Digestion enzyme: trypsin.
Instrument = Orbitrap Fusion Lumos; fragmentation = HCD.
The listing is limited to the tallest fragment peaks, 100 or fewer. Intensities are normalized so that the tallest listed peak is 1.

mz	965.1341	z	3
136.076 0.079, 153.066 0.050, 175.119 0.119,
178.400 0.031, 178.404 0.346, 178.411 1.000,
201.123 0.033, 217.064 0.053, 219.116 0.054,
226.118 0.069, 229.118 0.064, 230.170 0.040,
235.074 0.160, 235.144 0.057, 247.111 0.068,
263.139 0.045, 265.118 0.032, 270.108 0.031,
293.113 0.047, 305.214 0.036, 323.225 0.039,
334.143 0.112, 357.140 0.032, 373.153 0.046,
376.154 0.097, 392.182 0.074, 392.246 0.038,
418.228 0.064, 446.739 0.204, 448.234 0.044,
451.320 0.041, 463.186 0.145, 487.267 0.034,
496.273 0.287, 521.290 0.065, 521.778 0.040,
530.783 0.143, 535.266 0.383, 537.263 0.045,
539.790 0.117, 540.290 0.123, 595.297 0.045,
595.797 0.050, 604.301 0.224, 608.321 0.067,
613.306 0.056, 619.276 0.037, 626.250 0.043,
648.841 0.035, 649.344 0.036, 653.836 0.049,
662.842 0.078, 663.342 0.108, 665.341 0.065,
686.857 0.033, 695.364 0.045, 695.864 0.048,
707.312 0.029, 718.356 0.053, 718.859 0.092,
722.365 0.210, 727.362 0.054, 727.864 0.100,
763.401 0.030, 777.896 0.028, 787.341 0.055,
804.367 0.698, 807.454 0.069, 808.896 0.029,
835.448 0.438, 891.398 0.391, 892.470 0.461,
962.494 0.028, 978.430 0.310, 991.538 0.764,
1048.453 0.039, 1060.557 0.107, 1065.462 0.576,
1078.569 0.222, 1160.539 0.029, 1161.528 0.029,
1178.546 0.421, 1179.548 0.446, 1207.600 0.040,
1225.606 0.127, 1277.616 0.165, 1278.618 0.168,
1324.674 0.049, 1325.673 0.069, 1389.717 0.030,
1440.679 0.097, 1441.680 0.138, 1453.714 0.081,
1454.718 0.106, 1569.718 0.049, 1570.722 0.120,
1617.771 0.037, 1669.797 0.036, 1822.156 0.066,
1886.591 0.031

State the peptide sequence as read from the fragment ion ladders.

Precursor: m/z 965.1341; charge: 3+; neutral mass: 2892.380 Da.

Reading from the C-terminal end, the y series starts at water plus a proton (19.018):
y1 175.119: +156.101 = R
y3 448.234: +273.115 = a gap that may be C(+57.02) + L/I, or S + W (this step gives no order)
y4 535.266: +87.032 = S
y6 707.312: +172.046 = a gap that may be D + G (this step gives no order)
y7 804.367: +97.055 = P
y8 891.398: +87.031 = S
y9 978.430: +87.032 = S
y10 1065.462: +87.032 = S
y11 1178.546: +113.084 = L/I
y12 1277.616: +99.070 = V
y13 1440.679: +163.063 = Y
y14 1569.718: +129.039 = E
Whole peptide (MH+) minus the last y ion: 1323.67 = a gap of unknown composition

Reading the b ions from the N-terminus, with a proton (1.007) as the start:
b1 392.246: +391.239 = S with the terminal +304.21
b2 521.290: +129.044 = E
b3 608.321: +87.031 = S
b4 665.341: +57.020 = G
b5 722.365: +57.024 = G
b6 835.448: +113.083 = L/I
b7 892.470: +57.022 = G
b8 991.538: +99.068 = V
b9 1078.569: +87.031 = S
b10 1225.606: +147.037 = M(+15.99)
b11 1324.674: +99.068 = V
b12 1453.714: +129.040 = E

Partial sequence: (tmtpro)-SESGGLGVSM(ox)VEYVLSSSP<172.046>S<273.115>R. Mass does not tell L from I, so L stands for either.

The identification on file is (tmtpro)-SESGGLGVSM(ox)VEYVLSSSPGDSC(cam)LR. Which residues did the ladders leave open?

GD weighs 172.048, for the gap of 172.046.
C(cam)L weighs 273.115, for the gap of 273.115.
The whole peptide comes to 2892.381 Da, against 2892.380 measured.

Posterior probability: 0.99
Ion assignments:
- 136.076: Y immonium
- 175.119: y1
- 201.123: internal-LS
- 217.064: internal-SM(ox)-H2O
- 219.116: internal-M(ox)V-CO
- 229.118: internal-VE
- 235.074: internal-SM(ox)
- 235.144: internal-YV-CO
- 247.111: internal-M(ox)V
- 263.139: internal-YV
- 265.118: internal-EY-CO
- 270.108: internal-PGD
- 293.113: internal-EY
- 305.214: whole tag
- 334.143: internal-VSM(ox)
- 357.140: internal-SPGD
- 376.154: internal-M(ox)VE
- 392.182: internal-VEY
- 392.246: b1
- 448.234: y3
- 463.186: internal-SM(ox)VE
- 521.290: b2
- 535.266: y4
- 608.321: b3
- 665.341: b4
- 707.312: y6
- 722.365: b5
- 787.341: y7-NH3
- 804.367: y7
- 807.454: a6
- 835.448: b6
- 891.398: y8
- 892.470: b7
- 978.430: y9
- 991.538: b8
- 1060.557: b9-H2O
- 1065.462: y10
- 1078.569: b9
- 1160.539: y11-H2O
- 1161.528: y11-NH3
- 1178.546: y11
- 1179.548: y11 13C
- 1207.600: b10-H2O
- 1225.606: b10
- 1277.616: y12
- 1278.618: y12 13C
- 1324.674: b11
- 1325.673: b11 13C
- 1389.717: b12-CH4SO
- 1440.679: y13
- 1441.680: y13 13C
- 1453.714: b12
- 1454.718: b12 13C
- 1569.718: y14